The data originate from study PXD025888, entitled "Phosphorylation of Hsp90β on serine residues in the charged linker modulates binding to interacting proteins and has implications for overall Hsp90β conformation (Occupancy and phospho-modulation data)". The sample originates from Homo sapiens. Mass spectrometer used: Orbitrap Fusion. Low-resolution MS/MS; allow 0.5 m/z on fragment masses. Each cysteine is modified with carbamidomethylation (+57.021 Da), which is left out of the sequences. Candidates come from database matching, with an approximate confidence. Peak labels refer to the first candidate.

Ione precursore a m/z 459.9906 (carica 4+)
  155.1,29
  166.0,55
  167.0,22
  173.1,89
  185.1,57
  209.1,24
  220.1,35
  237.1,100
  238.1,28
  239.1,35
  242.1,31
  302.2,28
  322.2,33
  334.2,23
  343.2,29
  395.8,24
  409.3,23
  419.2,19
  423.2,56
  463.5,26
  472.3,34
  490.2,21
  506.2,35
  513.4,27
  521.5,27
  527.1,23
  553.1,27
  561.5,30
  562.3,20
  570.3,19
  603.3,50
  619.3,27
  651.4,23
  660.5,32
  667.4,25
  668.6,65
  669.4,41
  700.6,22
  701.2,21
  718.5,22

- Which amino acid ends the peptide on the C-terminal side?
  That is arginine (R).

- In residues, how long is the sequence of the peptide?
  Its length is 15 residues.

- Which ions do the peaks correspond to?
  y1 = 185.1, y2 = 322.2, y3 = 423.2, y4 = 570.3, y5 = 667.4, y5++ = 334.2, y11++ = 701.2, b2 = 237.1, b7++ = 409.3, b12+++ = 472.3, b13+++ = 506.2, b4-H2O = 419.2, a2 = 209.1, b6 or y10++ = 651.4

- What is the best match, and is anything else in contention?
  {"VHTVVDR[+10.0083]PQQPM[+15.9949]THR[+10.0083]": 0.99}

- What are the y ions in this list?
  y1, y2, y3, y4, y5 and y11.

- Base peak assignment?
  You are looking at b2 at m/z 237.1, which corresponds to the first 2 residues (VH), charge 1+.